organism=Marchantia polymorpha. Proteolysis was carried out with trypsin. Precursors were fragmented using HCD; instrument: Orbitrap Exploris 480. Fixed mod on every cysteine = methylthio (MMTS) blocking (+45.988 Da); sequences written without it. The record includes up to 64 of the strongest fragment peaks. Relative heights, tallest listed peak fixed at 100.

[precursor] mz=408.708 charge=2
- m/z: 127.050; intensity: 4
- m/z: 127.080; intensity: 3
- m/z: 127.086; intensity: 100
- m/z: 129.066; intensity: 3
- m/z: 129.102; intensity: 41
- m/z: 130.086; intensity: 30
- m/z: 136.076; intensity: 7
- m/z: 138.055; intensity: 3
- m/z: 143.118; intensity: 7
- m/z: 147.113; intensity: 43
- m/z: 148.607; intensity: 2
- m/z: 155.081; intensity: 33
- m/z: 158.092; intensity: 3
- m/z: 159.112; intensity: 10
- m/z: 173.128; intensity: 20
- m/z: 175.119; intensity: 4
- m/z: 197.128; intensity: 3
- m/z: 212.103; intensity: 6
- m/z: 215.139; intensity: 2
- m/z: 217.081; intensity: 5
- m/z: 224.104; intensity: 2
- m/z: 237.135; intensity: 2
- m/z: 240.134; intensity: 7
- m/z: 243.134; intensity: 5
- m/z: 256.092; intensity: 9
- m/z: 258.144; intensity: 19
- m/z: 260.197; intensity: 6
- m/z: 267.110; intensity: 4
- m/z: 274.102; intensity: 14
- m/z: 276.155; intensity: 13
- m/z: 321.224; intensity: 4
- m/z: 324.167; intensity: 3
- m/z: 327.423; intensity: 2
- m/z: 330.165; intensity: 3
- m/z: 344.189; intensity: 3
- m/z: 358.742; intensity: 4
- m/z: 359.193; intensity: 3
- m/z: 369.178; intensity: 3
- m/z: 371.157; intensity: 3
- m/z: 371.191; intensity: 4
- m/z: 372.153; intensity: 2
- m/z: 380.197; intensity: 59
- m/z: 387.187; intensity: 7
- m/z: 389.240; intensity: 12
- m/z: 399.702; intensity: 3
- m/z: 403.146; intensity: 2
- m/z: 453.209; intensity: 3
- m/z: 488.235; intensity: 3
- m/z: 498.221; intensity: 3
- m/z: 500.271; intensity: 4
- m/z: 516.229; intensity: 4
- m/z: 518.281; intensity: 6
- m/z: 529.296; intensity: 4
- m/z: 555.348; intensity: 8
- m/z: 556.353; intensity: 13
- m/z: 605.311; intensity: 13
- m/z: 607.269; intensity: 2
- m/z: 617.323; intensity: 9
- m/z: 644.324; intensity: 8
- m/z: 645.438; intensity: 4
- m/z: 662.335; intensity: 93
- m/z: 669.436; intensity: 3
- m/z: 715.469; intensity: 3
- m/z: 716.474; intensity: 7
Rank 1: GPGSELEK (0.99)
Modified residues: none | Elemental formula: C34H57N9O14 | Theoretical neutral mass: 815.4025 Da | Intensity explained: 75% | Backbone bonds with an ion: 7 of 7 | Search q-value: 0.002 | Observed mass: 815.401 Da
Fragment matches:
- m/z: 127.050; intensity: 4; ion: ?
- m/z: 127.080; intensity: 3; ion: ?
- m/z: 127.086; intensity: 100; ion: a2+
- m/z: 129.066; intensity: 3; ion: ?
- m/z: 129.102; intensity: 41; ion: y1-H2O+
- m/z: 130.086; intensity: 30; ion: y1-NH3+
- m/z: 136.076; intensity: 7; ion: ?
- m/z: 138.055; intensity: 3; ion: ?
- m/z: 143.118; intensity: 7; ion: ?
- m/z: 147.113; intensity: 43; ion: y1+
- m/z: 148.607; intensity: 2; ion: ?
- m/z: 155.081; intensity: 33; ion: b2+
- m/z: 158.092; intensity: 3; ion: ?
- m/z: 159.112; intensity: 10; ion: ?
- m/z: 173.128; intensity: 20; ion: ?
- m/z: 175.119; intensity: 4; ion: ?
- m/z: 197.128; intensity: 3; ion: ?
- m/z: 212.103; intensity: 6; ion: b3+
- m/z: 215.139; intensity: 2; ion: internal EL-CO
- m/z: 217.081; intensity: 5; ion: internal SE
- m/z: 224.104; intensity: 2; ion: ?
- m/z: 237.135; intensity: 2; ion: ?
- m/z: 240.134; intensity: 7; ion: ?
- m/z: 243.134; intensity: 5; ion: internal EL
- m/z: 256.092; intensity: 9; ion: internal GSE-H2O
- m/z: 258.144; intensity: 19; ion: y2-H2O+
- m/z: 260.197; intensity: 6; ion: ?
- m/z: 267.110; intensity: 4; ion: ?
- m/z: 274.102; intensity: 14; ion: internal GSE
- m/z: 276.155; intensity: 13; ion: y2+
- m/z: 321.224; intensity: 4; ion: ?
- m/z: 324.167; intensity: 3; ion: ?
- m/z: 327.423; intensity: 2; ion: ?
- m/z: 330.165; intensity: 3; ion: internal SEL
- m/z: 344.189; intensity: 3; ion: ?
- m/z: 358.742; intensity: 4; ion: ?
- m/z: 359.193; intensity: 3; ion: ?
- m/z: 369.178; intensity: 3; ion: ?
- m/z: 371.157; intensity: 3; ion: internal PGSE
- m/z: 371.191; intensity: 4; ion: y7-H2O++
- m/z: 372.153; intensity: 2; ion: ?
- m/z: 380.197; intensity: 59; ion: y7++
- m/z: 387.187; intensity: 7; ion: internal GSEL
- m/z: 389.240; intensity: 12; ion: y3+
- m/z: 399.702; intensity: 3; ion: precursor-H2O++
- m/z: 403.146; intensity: 2; ion: ?
- m/z: 453.209; intensity: 3; ion: ?
- m/z: 488.235; intensity: 3; ion: ?
- m/z: 498.221; intensity: 3; ion: ?
- m/z: 500.271; intensity: 4; ion: y4-H2O+
- m/z: 516.229; intensity: 4; ion: ?
- m/z: 518.281; intensity: 6; ion: y4+
- m/z: 529.296; intensity: 4; ion: ?
- m/z: 555.348; intensity: 8; ion: ?
- m/z: 556.353; intensity: 13; ion: ?
- m/z: 605.311; intensity: 13; ion: y5+
- m/z: 607.269; intensity: 2; ion: ?
- m/z: 617.323; intensity: 9; ion: ?
- m/z: 644.324; intensity: 8; ion: y6-H2O+
- m/z: 645.438; intensity: 4; ion: ?
- m/z: 662.335; intensity: 93; ion: y6+
- m/z: 669.436; intensity: 3; ion: ?
- m/z: 715.469; intensity: 3; ion: ?
- m/z: 716.474; intensity: 7; ion: ?